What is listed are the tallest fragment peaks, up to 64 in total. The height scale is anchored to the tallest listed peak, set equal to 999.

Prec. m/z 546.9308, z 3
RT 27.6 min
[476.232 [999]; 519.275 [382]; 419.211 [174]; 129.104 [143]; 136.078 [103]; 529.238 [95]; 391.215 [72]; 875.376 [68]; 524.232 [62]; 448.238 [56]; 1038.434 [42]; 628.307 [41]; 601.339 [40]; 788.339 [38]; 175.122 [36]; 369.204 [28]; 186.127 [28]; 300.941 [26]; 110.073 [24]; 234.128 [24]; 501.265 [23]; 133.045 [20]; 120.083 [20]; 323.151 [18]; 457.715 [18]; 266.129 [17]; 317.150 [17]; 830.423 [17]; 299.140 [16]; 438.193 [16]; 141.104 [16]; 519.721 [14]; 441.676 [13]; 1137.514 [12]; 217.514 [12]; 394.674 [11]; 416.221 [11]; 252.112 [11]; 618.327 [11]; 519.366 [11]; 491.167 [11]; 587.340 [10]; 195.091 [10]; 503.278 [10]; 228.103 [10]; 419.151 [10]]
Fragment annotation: y1 +R 175.122 | y3 +GH 369.204 | y4 +C(+57.02) 529.238 | y5 +V 628.307 | y6 +C(+57.02) 788.339 | y6^2+ 394.674 | y7 +S 875.376 | y7^2+ 438.193 | y8 +Y 1038.434 | y8^2+ 519.721 | y9 +V 1137.514 | b2 +GK 186.127 | b7 601.339 | internal GSTA 317.150 | H immonium 110.073 | C(cam) immonium 133.045 | Y immonium 136.078
Interpretation: GKGSTAVYSC(+57.02)VC(+57.02)GHR
Reliability: 99%
PTMs: carbamidomethylation on C10 and carbamidomethylation on C12
Monoisotopic mass: 1637.7402 Da
Intensity explained: 22%
Bonds covered: 9 of 14

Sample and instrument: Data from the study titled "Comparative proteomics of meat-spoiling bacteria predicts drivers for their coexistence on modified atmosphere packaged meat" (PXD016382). Sample details: material: bacterial cells; medium: meat simulation medium; time: exponential growth phase. Proteolytic enzyme: trypsin. Precursors were fragmented using HCD; instrument: Q Exactive HF-X.